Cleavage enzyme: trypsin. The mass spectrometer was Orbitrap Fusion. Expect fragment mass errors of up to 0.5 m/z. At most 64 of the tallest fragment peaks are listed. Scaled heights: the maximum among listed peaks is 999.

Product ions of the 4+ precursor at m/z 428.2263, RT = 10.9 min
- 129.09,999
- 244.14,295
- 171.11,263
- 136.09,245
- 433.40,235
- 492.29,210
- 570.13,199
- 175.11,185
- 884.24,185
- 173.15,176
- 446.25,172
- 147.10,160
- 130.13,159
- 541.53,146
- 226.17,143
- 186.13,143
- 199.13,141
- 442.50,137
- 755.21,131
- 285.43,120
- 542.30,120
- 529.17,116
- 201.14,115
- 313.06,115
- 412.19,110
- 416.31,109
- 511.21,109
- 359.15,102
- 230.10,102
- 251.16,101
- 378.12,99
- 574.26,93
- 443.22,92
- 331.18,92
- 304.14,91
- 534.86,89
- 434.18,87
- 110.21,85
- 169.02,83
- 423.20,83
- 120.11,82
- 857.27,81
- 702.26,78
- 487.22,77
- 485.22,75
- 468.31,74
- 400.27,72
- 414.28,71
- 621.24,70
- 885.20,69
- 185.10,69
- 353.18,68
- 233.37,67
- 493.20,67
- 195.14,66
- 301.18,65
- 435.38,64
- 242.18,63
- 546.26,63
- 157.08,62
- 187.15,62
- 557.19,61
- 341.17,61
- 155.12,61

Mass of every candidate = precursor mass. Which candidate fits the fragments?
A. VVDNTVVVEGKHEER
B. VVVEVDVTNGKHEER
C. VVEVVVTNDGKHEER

Answer: A (VVDNTVVVEGKHEER).

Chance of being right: 0.99
Fragment ions:
ion	m/z
y1-H2O	157.08
a2	171.11
y1	175.11
b2	199.13
y2	304.14
y6++	378.12
y7++	442.50
y8++	492.29
b5-H2O	511.21
b5	529.17
y4	570.13
y6	755.21
y7	884.24
y7 isotope	885.20